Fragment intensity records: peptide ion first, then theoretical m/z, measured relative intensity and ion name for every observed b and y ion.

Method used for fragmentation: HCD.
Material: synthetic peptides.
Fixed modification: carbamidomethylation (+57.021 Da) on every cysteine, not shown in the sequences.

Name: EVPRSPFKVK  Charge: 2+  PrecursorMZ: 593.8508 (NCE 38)
147.113; 100% y1
229.118; 8% b2
246.181; 33% y2
479.795; 9% y8^2
482.272; 12% b4
520.798; 20% b9^2
569.304; 15% b5
618.397; 7% y5
813.425; 40% b7
941.520; 78% b8
958.583; 29% y8
1040.589; 14% b9

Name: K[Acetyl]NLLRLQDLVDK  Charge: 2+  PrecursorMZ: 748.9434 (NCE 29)
147.113; 44% y1
262.140; 100% y2
285.156; 13% b2
361.208; 31% y3
398.240; 14% b3
454.787; 3% b7^2
474.292; 53% y4
511.324; 2% b4
512.301; 63% b8^2
568.843; 16% b9^2
589.319; 9% y5
618.377; 3% b10^2
667.425; 8% b5
675.891; 7% b11^2
717.378; 6% y6
780.509; 8% b6
830.462; 2% y7
908.568; 17% b7
986.563; 5% y8
1023.595; 89% b8
1099.647; 5% y9
1136.679; 43% b9
1212.731; 3% y10
1235.747; 57% b10
1350.774; 38% b11

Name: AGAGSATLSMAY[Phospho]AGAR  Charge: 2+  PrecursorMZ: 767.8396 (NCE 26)
175.119; 7% y1
246.156; 2% y2
257.124; 6% b4
303.178; 2% y3
344.156; 7% b5
374.215; 9% y4
415.194; 7% b6
516.241; 10% b7
617.244; 18% y5
629.325; 9% b8
688.281; 34% y6
703.810; 2% y14^2
732.321; 2% y15^2
819.322; 40% y7
906.354; 100% y8
1019.438; 49% y9
1120.486; 57% y10
1161.465; 7% b12
1191.523; 24% y11
1278.555; 7% y12

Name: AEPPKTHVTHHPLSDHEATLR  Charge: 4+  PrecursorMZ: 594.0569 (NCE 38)
175.119; 52% y1
201.087; 41% b2
288.203; 5% y2
363.698; 20% y6^2
389.251; 5% y3
460.288; 62% y4
464.728; 8% y8^2
521.270; 17% y9^2
569.796; 88% y10^2
583.964; 6% y15^3
589.330; 55% y5
618.318; 19% b11^2
638.326; 19% y11^2
692.696; 19% y18^3
726.389; 70% y6
757.379; 8% y13^2
806.913; 17% y14^2
841.416; 20% y7
875.443; 8% y15^2
925.966; 5% y16^2
928.448; 61% y8
1038.540; 6% y18^2
1041.532; 23% y9
1138.585; 100% y10
1275.644; 8% y11

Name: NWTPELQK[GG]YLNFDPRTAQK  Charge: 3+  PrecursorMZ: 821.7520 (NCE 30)
147.113; 4% y1
301.130; 48% b2
350.709; 13% y6^2
402.177; 21% b3
538.778; 1% y9^2
700.410; 100% y6
797.920; 5% y12^2
815.437; 7% y7
861.950; 4% y13^2
918.492; 10% y14^2
962.505; 5% y8
983.013; 3% y15^2
1031.539; 64% y16^2
1076.548; 11% y9
1082.063; 28% y17^2
1189.632; 9% y10
1352.696; 6% y11
1594.834; 2% y12

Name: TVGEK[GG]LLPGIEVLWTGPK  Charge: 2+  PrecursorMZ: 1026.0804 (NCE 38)
147.113; 4% y1
201.123; 12% b2
244.166; 8% y2
258.145; 7% b3
301.187; 19% y3
387.187; 3% b4
402.235; 30% y4
588.314; 43% y5
629.325; 10% b5
655.379; 9% y12^2
701.398; 21% y6
742.409; 13% b6
800.466; 11% y7
855.493; 5% b7
929.509; 10% y8
1099.615; 12% y10
1196.667; 100% y11
1309.751; 17% y12
1422.836; 8% y13